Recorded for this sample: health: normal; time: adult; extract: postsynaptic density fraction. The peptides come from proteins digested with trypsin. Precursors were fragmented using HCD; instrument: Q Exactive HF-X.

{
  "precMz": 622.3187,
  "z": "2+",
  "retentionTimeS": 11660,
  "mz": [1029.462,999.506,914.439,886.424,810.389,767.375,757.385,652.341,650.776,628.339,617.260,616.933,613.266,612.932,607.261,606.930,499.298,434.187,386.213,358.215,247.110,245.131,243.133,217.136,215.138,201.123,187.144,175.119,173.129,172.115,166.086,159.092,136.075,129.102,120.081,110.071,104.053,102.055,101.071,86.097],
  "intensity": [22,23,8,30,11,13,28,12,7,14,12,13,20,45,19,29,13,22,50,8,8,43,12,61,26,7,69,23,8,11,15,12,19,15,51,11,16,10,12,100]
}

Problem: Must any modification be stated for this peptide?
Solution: Negative.

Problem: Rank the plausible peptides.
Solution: MLLEEEIPGGR
Probability correct: 0.99
Other candidates: nothing close

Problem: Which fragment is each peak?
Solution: [(86.097, "immonium L/I"), (102.055, "immonium E"), (104.053, "immonium M"), (175.119, "y1"), (215.138, "int. LE-CO"), (217.136, "a2"), (243.133, "int. LE"), (245.131, "b2"), (358.215, "b3"), (386.213, "y4"), (499.298, "y5"), (628.339, "y6"), (757.385, "y7"), (886.424, "y8"), (999.506, "y9")]